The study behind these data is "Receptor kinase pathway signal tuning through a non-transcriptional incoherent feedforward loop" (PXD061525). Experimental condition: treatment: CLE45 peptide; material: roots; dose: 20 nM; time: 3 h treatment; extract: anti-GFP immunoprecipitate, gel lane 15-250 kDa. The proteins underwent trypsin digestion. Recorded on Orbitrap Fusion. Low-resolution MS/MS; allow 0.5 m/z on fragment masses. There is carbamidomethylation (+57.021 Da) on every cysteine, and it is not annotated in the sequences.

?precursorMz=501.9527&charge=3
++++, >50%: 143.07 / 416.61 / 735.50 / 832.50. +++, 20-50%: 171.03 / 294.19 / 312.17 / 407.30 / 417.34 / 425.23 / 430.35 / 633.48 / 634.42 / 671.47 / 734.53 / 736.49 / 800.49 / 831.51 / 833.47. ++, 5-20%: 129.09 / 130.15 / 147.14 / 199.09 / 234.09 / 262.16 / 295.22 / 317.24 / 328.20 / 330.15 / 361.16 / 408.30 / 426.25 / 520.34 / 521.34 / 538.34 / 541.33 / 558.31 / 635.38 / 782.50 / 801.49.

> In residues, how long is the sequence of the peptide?
13 residues in total.

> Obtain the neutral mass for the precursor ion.
Taking the proton mass 1.00728 off the m/z and then multiplying by 3 gives 1502.836 Da.

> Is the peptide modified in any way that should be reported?
No.

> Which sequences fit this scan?
NFVETIELQIGLK (prob. 99%)

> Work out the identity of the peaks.
129.09 = y1-H2O | 130.15 = y1-NH3 | 147.14 = y1 | 234.09 = a2 | 262.16 = b2 | 317.24 = y3 | 361.16 = b3 | 417.34 = b7^2+ | 430.35 = y4 | 541.33 = y5-NH3 | 558.31 = y5 | 671.47 = y6 | 782.50 = y7-H2O | 800.49 = y7 | 801.49 = y7 isotope

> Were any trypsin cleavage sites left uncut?
Count: 0.

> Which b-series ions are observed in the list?
b2, b3 and b7.